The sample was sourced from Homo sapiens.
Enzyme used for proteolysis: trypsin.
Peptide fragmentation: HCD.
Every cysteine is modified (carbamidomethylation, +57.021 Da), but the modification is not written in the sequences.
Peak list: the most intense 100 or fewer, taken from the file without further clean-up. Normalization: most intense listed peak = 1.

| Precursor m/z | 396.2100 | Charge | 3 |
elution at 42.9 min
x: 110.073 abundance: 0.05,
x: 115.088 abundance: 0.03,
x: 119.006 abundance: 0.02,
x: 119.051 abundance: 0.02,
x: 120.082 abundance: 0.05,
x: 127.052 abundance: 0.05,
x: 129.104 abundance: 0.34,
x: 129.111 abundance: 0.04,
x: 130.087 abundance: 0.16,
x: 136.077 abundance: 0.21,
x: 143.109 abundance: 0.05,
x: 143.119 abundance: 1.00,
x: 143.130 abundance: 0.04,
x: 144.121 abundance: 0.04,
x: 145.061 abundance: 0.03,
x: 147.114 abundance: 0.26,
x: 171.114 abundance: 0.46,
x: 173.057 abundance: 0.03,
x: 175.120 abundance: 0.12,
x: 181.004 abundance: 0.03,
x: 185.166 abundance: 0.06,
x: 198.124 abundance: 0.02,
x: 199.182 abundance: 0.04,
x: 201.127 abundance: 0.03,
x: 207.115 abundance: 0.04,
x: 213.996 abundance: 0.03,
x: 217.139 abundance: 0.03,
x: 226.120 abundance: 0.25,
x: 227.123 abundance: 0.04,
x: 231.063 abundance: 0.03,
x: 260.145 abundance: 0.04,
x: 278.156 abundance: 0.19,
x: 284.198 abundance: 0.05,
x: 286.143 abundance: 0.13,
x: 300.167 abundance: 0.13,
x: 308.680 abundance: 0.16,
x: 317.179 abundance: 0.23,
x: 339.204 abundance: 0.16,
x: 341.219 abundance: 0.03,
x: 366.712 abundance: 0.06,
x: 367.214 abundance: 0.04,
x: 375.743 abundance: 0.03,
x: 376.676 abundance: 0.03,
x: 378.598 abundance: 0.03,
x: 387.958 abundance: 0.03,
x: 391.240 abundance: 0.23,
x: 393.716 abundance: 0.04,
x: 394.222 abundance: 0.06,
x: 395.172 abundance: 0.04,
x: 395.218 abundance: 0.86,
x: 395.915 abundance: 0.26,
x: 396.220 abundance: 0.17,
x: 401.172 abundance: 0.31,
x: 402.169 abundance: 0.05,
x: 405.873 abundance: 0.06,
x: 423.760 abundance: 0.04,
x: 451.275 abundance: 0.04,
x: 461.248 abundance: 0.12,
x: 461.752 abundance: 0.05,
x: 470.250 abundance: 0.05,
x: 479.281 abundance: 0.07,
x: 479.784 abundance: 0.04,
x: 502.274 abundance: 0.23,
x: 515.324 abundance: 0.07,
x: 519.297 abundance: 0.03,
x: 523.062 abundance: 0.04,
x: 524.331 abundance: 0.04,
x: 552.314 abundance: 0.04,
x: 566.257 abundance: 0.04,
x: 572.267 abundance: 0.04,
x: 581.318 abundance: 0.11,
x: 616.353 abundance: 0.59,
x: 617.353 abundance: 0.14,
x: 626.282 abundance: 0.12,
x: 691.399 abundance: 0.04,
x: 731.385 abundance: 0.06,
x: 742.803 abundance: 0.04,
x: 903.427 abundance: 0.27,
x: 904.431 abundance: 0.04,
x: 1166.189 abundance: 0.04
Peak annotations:
147.114	y1 +K
278.156	y2 +M
391.240	y3 +L
519.297	y4 +Q
616.353	y5 +P
308.680	y5^2+
731.385	y6 +D
903.427	y8 +GD
171.114	b2 +AV
284.198	b3 +L
341.219	b4 +G
129.104	y1-H2O
130.087	y1-NH3
260.145	y2-H2O
502.274	y4-NH3
300.167	y5-NH3^2+
143.119	a2
145.061	int(GD-CO)
173.057	int(GD)
198.124	int(PQ-CO)
226.120	int(PQ)
231.063	int(DD)
286.143	int(LGD)
339.204	int(PQL)
401.172	int(LGDD)
470.250	int(PQLM)
144.121	a2 M+1
227.123	int(PQ) M+1
617.353	y5 M+1
904.431	y8 M+1
Suggested sequence: AVLGDDPQLMK
P(correct): 90%
Modified residues: none
Chemical formula: C51H87N13O17S
Precursor mass error: +1.5 ppm
Bonds covered: 9 of 10
Stretches of unproven order: A1-V2